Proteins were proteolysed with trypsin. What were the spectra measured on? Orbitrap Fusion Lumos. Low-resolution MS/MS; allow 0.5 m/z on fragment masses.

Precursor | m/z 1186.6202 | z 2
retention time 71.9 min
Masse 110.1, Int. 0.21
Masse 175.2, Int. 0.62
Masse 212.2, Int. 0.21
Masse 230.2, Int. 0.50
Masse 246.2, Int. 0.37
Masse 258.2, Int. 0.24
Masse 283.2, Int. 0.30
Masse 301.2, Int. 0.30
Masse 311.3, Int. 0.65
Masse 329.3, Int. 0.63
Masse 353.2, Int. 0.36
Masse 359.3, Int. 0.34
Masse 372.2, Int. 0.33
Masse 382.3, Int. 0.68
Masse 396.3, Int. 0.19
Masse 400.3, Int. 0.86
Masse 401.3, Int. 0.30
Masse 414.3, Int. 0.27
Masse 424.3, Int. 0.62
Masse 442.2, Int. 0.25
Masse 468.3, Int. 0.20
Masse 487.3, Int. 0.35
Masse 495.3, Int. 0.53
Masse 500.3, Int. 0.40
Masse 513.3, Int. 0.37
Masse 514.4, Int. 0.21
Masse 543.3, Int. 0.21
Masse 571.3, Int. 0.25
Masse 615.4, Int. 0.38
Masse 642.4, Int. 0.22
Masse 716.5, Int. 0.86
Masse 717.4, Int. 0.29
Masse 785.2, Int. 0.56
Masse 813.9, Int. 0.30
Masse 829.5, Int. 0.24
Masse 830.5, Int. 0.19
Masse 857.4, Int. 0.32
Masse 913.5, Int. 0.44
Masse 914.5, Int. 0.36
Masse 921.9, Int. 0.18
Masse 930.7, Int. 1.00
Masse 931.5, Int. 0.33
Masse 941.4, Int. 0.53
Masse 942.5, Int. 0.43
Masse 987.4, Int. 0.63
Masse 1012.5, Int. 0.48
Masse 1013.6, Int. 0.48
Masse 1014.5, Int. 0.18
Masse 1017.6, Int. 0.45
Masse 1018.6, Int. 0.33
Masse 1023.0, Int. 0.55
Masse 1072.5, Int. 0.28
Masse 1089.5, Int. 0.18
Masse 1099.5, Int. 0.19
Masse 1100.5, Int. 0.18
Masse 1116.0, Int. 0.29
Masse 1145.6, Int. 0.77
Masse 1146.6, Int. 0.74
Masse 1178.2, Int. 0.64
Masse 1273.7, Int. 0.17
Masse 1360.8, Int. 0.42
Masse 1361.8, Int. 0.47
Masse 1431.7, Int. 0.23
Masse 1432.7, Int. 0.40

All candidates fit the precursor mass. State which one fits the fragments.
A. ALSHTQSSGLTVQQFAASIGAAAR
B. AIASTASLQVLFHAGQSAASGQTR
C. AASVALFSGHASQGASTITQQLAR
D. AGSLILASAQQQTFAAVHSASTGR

C (AASVALFSGHASQGASTITQQLAR). b and y ions matched in the spectrum: 5 for A, 5 for B, 28 for C and 7 for D.

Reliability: near certain
Peaks accounted for: 175.2 is y1; 246.2 is y2; 359.3 is y3; 487.3 is y4; 615.4 is y5; 716.5 is y6; 829.5 is y7; 1017.6 is y9; 1145.6 is y11; 1273.7 is y12; 1360.8 is y13; 1431.7 is y14; 785.2 is y15++; 813.9 is y16++; 857.4 is y17++; 987.4 is y19++; 1023.0 is y20++; 1072.5 is y21++; 1116.0 is y22++; 230.2 is b3; 329.3 is b4; 400.3 is b5; 513.3 is b6; 941.4 is b10; 1012.5 is b11; 1099.5 is b12; 212.2 is b3-H2O; 311.3 is b4-H2O; 382.3 is b5-H2O; 495.3 is b6-H2O; 642.4 is b7-H2O; 301.2 is a4; 930.7 is y8 or y18++; 110.1 is immonium H; 401.3 is b5 M+1; 717.4 is y6 M+1; 1018.6 is y9 M+1